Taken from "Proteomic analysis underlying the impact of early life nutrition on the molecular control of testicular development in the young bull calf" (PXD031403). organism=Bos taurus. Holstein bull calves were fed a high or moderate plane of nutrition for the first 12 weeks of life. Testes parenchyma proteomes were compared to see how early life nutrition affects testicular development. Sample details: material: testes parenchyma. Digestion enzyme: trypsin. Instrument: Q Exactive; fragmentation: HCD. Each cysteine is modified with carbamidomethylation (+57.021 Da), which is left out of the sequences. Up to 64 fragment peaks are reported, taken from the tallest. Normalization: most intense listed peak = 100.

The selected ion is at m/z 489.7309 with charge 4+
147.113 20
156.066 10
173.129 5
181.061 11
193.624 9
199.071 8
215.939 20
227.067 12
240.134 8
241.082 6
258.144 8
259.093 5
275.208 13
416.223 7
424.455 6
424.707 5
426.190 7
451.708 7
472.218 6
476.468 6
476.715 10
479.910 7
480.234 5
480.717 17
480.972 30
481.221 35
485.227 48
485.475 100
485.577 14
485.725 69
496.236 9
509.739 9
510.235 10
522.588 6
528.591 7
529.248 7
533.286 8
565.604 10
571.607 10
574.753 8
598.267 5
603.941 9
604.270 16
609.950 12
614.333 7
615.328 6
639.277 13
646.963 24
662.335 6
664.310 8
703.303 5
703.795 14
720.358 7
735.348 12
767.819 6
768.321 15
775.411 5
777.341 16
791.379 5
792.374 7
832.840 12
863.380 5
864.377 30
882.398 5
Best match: QDEEQRLHEEEEEKK
Posterior probability: 0.99
Mods: none; Monoisotopic mass: 1954.8868 Da; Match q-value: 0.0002; Species: Bos taurus; Observed mass: 1954.894 Da; Stretches of unproven order: Q5-L7, H8-E9
Fragment assignments: y1 147.113; y3-H2O++ 193.624; b2-NH3 227.067; EE-H2O internal 241.082; y4-H2O++ 258.144; EE internal 259.093; y2 275.208; y7-H2O++ 451.708; precursor-H2O++++ 485.227; precursor-NH3++++ 485.475; y11+++ 485.577; precursor-NH3++++ M+1 485.725; b8-H2O++ 509.739; b8-NH3++ 510.235; y12+++ 528.591; y8++ 529.248; y4 533.286; y13+++ 571.607; b9-NH3++ 574.753; b14+++ 603.941; y14+++ 609.950; b10-NH3++ 639.277; y5 662.335; b11-H2O++ 703.303; b11-NH3++ 703.795; b12-H2O++ 767.819; b6-H2O 768.321; y6 791.379; y12++ 792.374; b13-NH3++ 832.840; b7-NH3 882.398